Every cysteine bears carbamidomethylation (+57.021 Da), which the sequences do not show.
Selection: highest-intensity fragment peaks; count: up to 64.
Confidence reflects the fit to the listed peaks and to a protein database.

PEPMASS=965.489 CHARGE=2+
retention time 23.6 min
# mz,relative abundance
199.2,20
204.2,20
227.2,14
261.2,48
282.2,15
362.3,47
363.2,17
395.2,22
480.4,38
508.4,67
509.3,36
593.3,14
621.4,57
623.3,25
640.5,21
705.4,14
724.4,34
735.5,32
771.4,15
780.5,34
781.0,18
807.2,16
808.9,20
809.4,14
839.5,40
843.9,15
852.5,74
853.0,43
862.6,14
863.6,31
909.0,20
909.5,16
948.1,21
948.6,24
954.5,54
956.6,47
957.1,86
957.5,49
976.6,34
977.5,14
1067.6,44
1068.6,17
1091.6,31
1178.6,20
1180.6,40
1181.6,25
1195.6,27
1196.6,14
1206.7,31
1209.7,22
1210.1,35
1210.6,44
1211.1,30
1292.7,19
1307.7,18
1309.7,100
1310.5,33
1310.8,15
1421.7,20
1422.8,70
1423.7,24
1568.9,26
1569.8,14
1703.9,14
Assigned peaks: [(204.2, "y2 +GK"), (261.2, "y3 +G"), (362.3, "y4 +T"), (623.3, "y6 +NF"), (724.4, "y7 +T"), (839.5, "y8 +D"), (954.5, "y9 +D"), (1067.6, "y10 +I"), (1195.6, "y11 +Q"), (1309.7, "y12 +N"), (1422.8, "y13 +L"), (780.5, "y14 2+ +H"), (808.9, "y15 2+ +G"), (1703.9, "y16 +S"), (852.5, "y16 2+"), (909.0, "y17 2+ +L"), (227.2, "b2 +IL"), (508.4, "b5 +SGH"), (621.4, "b6 +L"), (735.5, "b7 +N"), (863.6, "b8 +Q"), (976.6, "b9 +I"), (1091.6, "b10 +D"), (1206.7, "b11 +D"), (1307.7, "b12 +T"), (1421.7, "b13 +N"), (1568.9, "b14 +F"), (1178.6, "y11-NH3"), (1292.7, "y12-NH3"), (771.4, "y14-H2O 2+"), (199.2, "a2"), (480.4, "a5"), (948.6, "a9"), (956.6, "parent-H2O 2+"), (363.2, "y4 M+1"), (977.5, "b9 M+1"), (1068.6, "y10 M+1"), (1196.6, "y11 M+1"), (1310.5, "y12 M+1"), (1423.7, "y13 M+1"), (1569.8, "b14 M+1")]
Assignment: ILSGHLNQIDDTNFTGGK [very strong]
Modifications: none
Chemical formula: C83H132N24O29
Calculated mass: 1928.9592 Da
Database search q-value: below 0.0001
Protein match: Aconitate hydratase (Nmar_1482, A9A4S4)
Order not shown by the fragments: G17-K18

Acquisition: The analysed material came from Nitrosopumilus maritimus SCM1. Sample conditions: strain: SCM1; material: whole cells; medium: trace metal clean medium with 1 mM ammonia. Proteins were proteolysed with trypsin. Measurements were performed with Orbitrap Fusion as the instrument. MS2 resolution: low (0.5 m/z tolerance).